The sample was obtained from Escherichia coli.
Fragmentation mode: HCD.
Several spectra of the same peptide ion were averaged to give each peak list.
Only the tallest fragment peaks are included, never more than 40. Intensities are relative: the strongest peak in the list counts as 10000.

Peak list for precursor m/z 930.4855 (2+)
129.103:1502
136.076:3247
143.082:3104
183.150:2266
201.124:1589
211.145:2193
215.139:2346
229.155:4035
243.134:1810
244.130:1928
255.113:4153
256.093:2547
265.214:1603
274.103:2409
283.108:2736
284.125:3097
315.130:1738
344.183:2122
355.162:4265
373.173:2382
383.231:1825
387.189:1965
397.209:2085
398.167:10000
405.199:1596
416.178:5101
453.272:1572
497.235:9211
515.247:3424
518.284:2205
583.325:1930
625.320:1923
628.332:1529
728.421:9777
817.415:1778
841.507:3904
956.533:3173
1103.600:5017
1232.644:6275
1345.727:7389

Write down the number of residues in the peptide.
Its length is 16 residues.

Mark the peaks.
y3+ (405.199) | y4+ (518.284) | y6+ (728.421) | y7+ (841.507) | y8+ (956.533) | y9+ (1103.600) | y10+ (1232.644) | y11+ (1345.727) | b1+ (143.082) | b3+ (315.130) | b4+ (416.178) | b5+ (515.247) | b6+ (628.332) | y1-H2O+ (129.103) | y3-H2O+ (387.189) | b4-H2O+ (398.167) | b5-H2O+ (497.235) | internal-LP-CO (183.150) | internal-TV (201.124) | internal-LP (211.145) | internal-IE-CO (215.139) | internal-IE (243.134) | internal-GDT-H2O (256.093) | internal-GDT (274.103) | internal-GDTV (373.173) | internal-PLLE (453.272)

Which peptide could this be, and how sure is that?
(+43.01)-VGDTVIEFDLPLLEEK
Posterior probability: 99%
Alternative assignments: none in contention